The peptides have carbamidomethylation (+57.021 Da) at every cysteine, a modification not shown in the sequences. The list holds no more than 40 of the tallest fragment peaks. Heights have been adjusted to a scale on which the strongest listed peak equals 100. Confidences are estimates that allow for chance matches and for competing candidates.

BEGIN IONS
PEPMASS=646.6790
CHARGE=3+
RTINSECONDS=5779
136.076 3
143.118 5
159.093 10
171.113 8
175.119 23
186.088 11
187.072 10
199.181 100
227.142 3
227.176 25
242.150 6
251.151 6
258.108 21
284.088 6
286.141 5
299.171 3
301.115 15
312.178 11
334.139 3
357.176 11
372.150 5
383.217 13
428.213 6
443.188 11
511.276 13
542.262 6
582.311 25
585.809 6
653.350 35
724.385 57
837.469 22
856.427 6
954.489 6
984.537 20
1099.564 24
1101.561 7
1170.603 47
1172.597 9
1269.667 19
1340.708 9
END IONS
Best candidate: IIGQDAAVADFLAAAQAHR
Confidence: confident, 99%
Mods: none; Elemental formula: C85H136N26O26; Precursor error: +1.7 ppm; Explained intensity: 91%; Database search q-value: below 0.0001; Organism: Paracoccus denitrificans; Neutral mass: 1937.015 Da; Order not shown by the fragments: G3-A6
Ions assigned: {"a2": 199.18, "y7": 724.39, "y11": 1170.60, "y6": 653.35, "y5": 582.31, "b2": 227.18, "y10": 1099.56, "y1": 175.12, "y8": 837.47, "int(DAA)": 258.11, "y9": 984.54, "y12": 1269.67, "int(GQD)": 301.12, "y3": 383.22, "y4": 511.28, "y2": 312.18, "int(GQ)": 186.09, "int(DAAV)": 357.18, "int(DA)": 187.07, "y13": 1340.71, "int(IG)": 171.11, "b11": 1101.56, "int(AAV)": 242.15, "y11^2": 585.81, "b10": 954.49, "y17^2": 856.43, "int(VAD)": 286.14, "int(IG-CO)": 143.12, "int(GQDA)": 372.15, "int(IGQ)": 299.17, "int(ADF)": 334.14}

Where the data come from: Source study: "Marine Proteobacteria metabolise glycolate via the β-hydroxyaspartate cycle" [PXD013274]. The sample under study is from Paracoccus denitrificans PD1222. The sample: strain: PD1222; material: cells; time: mid-exponential phase; extract: SDS lysate, tryptic peptides (SP3). Cleaved with trypsin. Measurements were performed with Q Exactive as the instrument.